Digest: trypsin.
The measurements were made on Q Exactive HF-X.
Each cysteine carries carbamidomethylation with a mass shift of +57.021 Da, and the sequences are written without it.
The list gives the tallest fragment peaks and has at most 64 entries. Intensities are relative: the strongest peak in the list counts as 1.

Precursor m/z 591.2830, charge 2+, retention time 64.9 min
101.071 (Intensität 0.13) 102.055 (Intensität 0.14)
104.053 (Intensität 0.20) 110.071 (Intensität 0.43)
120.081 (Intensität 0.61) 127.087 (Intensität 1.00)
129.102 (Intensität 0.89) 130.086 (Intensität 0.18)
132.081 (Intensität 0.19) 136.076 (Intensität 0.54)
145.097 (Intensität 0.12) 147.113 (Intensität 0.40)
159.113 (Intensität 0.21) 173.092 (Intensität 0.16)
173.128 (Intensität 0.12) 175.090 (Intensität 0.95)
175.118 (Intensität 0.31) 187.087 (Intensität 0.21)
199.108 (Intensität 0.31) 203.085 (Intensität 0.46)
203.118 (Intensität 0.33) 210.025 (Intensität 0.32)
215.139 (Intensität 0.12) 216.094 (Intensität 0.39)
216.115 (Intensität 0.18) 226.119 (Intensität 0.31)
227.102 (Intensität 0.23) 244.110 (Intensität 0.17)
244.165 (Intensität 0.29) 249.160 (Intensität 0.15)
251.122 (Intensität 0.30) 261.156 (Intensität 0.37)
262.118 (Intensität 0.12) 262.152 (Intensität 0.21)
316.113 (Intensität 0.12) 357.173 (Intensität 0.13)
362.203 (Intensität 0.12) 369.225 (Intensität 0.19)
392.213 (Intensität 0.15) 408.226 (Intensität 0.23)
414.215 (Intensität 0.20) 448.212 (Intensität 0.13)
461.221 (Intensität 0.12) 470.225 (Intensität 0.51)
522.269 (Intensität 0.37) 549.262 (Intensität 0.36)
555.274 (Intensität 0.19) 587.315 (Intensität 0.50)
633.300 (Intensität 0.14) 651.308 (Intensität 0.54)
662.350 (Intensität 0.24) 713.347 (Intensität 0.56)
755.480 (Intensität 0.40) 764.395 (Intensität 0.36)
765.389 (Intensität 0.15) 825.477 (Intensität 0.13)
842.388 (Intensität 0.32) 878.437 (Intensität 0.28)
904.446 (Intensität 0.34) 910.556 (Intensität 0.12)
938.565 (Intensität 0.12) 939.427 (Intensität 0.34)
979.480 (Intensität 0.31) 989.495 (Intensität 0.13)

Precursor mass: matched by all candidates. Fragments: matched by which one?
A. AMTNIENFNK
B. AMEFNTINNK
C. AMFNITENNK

The answer is A.

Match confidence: very strong
Peak identities:
- y(1), 147.113
- y(2), 261.156
- y(3), 408.226
- y(4), 522.269
- y(5), 651.308
- y(6), 764.395
- y(7), 878.437
- y(8), 979.480
- b(2), 203.085
- y(1)-H2O, 129.102
- y(1)-NH3, 130.086
- y(5)-H2O, 633.300
- a(2), 175.090
- E immonium, 102.055
- M immonium, 104.053
- F immonium, 120.081